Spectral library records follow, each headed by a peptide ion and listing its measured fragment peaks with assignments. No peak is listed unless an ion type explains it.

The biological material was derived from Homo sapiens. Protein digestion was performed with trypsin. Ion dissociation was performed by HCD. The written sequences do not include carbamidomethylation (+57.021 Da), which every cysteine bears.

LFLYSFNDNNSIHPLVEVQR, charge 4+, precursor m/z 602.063
110.072[25] = H immonium,
120.081[93] = F immonium,
136.076[31] = Y immonium,
175.119[10] = y(1),
207.114[17] = int SF-CO,
211.145[4] = int PL,
223.108[6] = int YS-CO,
230.077[7] = int ND,
233.165[70] = a(2),
235.108[4] = int SF,
249.160[23] = int LY-CO,
251.104[6] = int YS,
251.151[9] = int IH,
261.160[66] = b(2),
262.119[5] = int FN,
277.155[9] = int LY,
303.177[5] = y(2),
320.172[6] = int SIH-H2O,
338.183[6] = int SIH,
346.175[8] = int LYS-H2O,
364.188[4] = int LYS,
374.245[17] = b(3),
402.247[12] = y(3),
420.751[7] = y(7)(2+),
424.225[4] = int FLY,
452.226[5] = int NSIH,
480.279[9] = y(8)-H2O(2+),
489.281[15] = y(8)(2+),
531.290[15] = y(4),
589.342[9] = y(10)(2+),
630.356[12] = y(5),
637.852[7] = y(11)-NH3(2+),
646.363[15] = y(11)(2+),
694.874[6] = y(12)-NH3(2+),
703.385[12] = y(12)(2+),
743.440[5] = y(6),
752.384[7] = y(13)-NH3(2+),
760.896[17] = y(13)(2+),
761.398[18] = y(13)(2+) 13C,
809.411[11] = y(14)-NH3(2+),
817.920[9] = y(14)(2+),
840.496[100] = y(7),
882.946[5] = y(15)-NH3(2+),
883.445[7] = y(15)-NH3(2+) 13C,
891.447[4] = y(15)(2+),
926.462[9] = y(16)-NH3(2+),
934.967[9] = y(16)(2+),
935.470[12] = y(16)(2+) 13C,
977.554[26] = y(8),
1177.671[4] = y(10)
Conf.: near certain

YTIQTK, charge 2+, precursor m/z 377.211
129.102[15] = y(1)-H2O,
130.086[4] = y(1)-NH3,
136.076[100] = Y immonium,
147.113[5] = y(1),
237.123[23] = a(2),
242.151[5] = int IQ,
248.160[37] = y(2),
265.117[4] = b(2),
343.198[4] = int TIQ,
358.206[8] = y(3)-H2O,
359.191[7] = y(3)-NH3,
489.302[28] = y(4),
590.350[36] = y(5)
Conf.: very likely

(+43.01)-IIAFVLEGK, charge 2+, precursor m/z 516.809
102.056[3] = E immonium,
120.081[27] = F immonium,
129.103[100] = a(1),
130.087[10] = y(1)-NH3,
147.113[15] = y(1),
157.098[68] = b(1),
157.134[6] = int IA-CO,
185.129[7] = int IA,
185.165[4] = int VL-CO,
186.124[3] = y(2)-H2O,
191.119[3] = int AF-CO,
204.135[22] = y(2),
213.160[3] = int VL,
219.114[10] = int AF,
242.187[2] = a(2),
243.135[6] = int LE,
247.145[6] = int FV,
270.182[38] = b(2),
315.167[18] = y(3)-H2O,
318.182[14] = int AFV,
332.197[6] = int IAF,
333.178[21] = y(3),
341.219[18] = b(3),
360.229[5] = int FVL,
431.266[12] = int IAFV,
446.262[28] = y(4),
488.289[6] = b(4),
545.330[14] = y(5),
692.398[35] = y(6),
763.436[60] = y(7),
876.521[23] = y(8)
Conf.: near certain